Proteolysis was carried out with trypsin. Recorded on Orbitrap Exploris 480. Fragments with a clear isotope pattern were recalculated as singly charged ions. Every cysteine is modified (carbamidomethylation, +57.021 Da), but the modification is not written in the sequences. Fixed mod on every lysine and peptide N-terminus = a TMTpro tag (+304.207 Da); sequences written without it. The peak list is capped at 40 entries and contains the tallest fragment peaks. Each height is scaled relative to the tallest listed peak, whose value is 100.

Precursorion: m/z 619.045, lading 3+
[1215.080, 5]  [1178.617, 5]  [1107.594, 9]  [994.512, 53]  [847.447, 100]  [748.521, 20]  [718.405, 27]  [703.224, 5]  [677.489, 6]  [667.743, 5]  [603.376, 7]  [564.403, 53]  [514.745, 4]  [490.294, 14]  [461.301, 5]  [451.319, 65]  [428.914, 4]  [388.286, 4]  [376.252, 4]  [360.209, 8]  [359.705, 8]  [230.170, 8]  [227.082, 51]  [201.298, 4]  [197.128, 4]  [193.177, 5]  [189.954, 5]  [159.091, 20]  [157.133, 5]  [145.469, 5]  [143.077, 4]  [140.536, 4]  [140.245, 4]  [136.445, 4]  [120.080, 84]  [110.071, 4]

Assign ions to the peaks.
y1 +K at 451.319 | y2 +I at 564.403 | y3 +I at 677.489 | y4 +A at 748.521 | b1 +A at 376.252 | b2 +N at 490.294 | b3 +I at 603.376 | b4 +D at 718.405 | b5 +E at 847.447 | b6 +F at 994.512 | b7 +I at 1107.594 | b8 +A at 1178.617 | F immonium at 120.080

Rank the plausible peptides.
1. ANIDEFIAIIK, 0.99

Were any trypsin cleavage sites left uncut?
Missed cleavages: none.

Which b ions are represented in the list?
b1, b2, b3, b4, b5, b6, b7 and b8.

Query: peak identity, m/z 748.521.
mz=748.521; ion=y4; description=the last 4 residues (AIIK), charge 1+